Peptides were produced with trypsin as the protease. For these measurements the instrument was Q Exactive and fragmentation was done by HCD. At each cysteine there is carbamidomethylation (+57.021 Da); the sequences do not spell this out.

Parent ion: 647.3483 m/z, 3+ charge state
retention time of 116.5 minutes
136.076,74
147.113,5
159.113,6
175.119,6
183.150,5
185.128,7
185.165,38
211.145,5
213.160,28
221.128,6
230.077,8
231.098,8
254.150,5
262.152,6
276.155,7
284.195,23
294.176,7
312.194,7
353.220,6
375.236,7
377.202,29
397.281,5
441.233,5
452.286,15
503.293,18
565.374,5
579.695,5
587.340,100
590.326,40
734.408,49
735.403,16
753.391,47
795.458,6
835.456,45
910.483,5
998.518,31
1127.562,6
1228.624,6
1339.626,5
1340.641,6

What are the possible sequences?
VLALSVETEYTFPLTEK
Certainty: 0.99

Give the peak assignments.
- 136.076: imm. Y
- 147.113: y1
- 183.150: internal PL-CO
- 185.128: internal LA
- 185.165: a2
- 211.145: internal PL
- 213.160: b2
- 231.098: internal ET
- 276.155: y2
- 284.195: b3
- 294.176: y5²⁺
- 312.194: internal PLT
- 377.202: y3
- 397.281: b4
- 441.233: internal PLTE
- 565.374: b6-H2O
- 587.340: y5
- 734.408: y6
- 795.458: b8-H2O
- 835.456: y7
- 998.518: y8
- 1127.562: y9

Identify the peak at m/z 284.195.
Ion b3 is the peak at m/z 284.195: the first 3 residues (VLA), charge 1+.

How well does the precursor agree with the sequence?
The m/z should be 647.3469 in theory, so the error is +2.1 ppm.

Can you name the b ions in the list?
b2, b3 and b4.

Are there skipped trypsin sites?
Missed sites: 0.